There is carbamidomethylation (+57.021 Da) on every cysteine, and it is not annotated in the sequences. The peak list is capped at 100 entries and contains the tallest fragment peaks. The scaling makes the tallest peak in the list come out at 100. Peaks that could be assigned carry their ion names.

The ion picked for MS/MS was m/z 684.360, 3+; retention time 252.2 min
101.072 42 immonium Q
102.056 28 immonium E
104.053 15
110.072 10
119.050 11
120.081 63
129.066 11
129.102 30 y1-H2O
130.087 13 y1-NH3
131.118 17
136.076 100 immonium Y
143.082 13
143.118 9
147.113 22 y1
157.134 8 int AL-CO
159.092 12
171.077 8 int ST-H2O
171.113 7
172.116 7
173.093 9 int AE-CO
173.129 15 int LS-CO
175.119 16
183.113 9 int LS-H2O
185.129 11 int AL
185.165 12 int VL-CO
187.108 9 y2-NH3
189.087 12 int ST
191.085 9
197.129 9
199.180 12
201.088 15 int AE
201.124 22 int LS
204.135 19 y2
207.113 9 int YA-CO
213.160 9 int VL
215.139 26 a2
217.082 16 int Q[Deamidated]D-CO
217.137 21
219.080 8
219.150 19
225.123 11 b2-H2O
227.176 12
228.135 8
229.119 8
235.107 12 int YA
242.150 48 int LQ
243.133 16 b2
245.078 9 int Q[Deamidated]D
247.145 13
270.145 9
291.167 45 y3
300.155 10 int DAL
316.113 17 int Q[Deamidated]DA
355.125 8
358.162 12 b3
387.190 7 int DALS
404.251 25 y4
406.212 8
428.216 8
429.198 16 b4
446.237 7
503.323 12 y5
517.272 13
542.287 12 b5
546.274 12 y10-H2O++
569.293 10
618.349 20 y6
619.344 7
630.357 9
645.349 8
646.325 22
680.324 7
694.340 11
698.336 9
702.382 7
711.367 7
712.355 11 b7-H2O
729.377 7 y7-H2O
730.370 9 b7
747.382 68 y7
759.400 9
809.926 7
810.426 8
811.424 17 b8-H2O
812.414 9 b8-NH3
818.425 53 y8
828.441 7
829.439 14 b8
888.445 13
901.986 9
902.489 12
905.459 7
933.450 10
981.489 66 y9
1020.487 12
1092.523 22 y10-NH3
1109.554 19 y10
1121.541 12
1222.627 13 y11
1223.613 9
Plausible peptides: {"IQ[Deamidated]DALSTVLQYAEDVLSGK": "85%", "other": "15%"}
Share of listed intensity explained: 64%; Backbone bonds with an ion: 16 of 18; From protein: Eukaryotic translation initiation factor 3 subunit F (EIF3F, O00303); Location: 279-297; Organism: Homo sapiens; Residues the ladder does not order: I1-Q2, S6-T7

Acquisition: Sample: Homo sapiens. Sample details: material: cells; extract: HLA class I bound peptides (immunoprecipitation); fraction: SCX fraction 2. The technique used to fragment the peptides was HCD.